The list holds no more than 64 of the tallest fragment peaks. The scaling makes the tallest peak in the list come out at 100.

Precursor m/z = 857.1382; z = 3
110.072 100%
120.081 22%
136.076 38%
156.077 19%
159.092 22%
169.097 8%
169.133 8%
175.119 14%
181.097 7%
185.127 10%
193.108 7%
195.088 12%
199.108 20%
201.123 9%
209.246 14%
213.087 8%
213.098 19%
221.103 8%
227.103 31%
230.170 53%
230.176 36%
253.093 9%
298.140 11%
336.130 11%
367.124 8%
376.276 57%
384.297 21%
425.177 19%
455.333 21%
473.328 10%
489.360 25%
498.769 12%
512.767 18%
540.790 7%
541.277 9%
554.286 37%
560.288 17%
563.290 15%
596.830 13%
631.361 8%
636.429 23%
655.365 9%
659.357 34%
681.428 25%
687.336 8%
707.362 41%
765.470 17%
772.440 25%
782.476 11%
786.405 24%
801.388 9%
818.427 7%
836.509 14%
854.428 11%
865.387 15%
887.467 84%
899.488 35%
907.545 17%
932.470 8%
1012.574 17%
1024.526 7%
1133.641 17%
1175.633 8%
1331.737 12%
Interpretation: (+229.16)-DNTVIDHTLPTPEAAEFLK(+229.16)
Conf.: 0.99
Modified residues: a TMT 6/10/11-plex tag on the N-terminus and a TMT 6/10/11-plex tag on K19 | Elemental formula: C110[13C]8H187N25[15N]2O36 | Mass error: +3.4 ppm | Share of listed intensity explained: 57% | Cleavages seen: 14 of 18 | Protein: Lysine-specific demethylase 4A (KDM4A, O75164) | Position in protein: 337-355 | Observed mass: 2568.393 Da
Interpreted peaks: immonium H 110.072; b6 887.467; y1 376.276; cleaved tag 230.170; b8-H2O 2+ 554.286; y14 2+ 899.488; b4 659.357; internal-PE 227.103; b5 772.440; y2 489.360; y3 636.429; immonium F 120.081; internal-PT 199.108; b7 2+ 512.767; b3 560.288; y4 765.470; y6 907.545; y8 1133.641; b8 2+ 563.290; y5 836.509; y10 1331.737; internal-PEA 298.140; internal-DH 253.093; internal-TV 201.123; a4 631.361; internal-PT-H2O 181.097; b7 1024.526

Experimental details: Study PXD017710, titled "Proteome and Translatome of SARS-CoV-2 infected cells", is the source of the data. The origin of the sample is Homo sapiens. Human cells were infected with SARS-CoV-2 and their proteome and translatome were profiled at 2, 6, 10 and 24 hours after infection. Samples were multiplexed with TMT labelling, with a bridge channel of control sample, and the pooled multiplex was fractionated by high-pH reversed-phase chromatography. Conditions of this sample: run type: fraction series; material: cells; fraction: 3. Digestion was done with trypsin. The peptide ions were fragmented by HCD; the mass spectrometer was Q Exactive HF.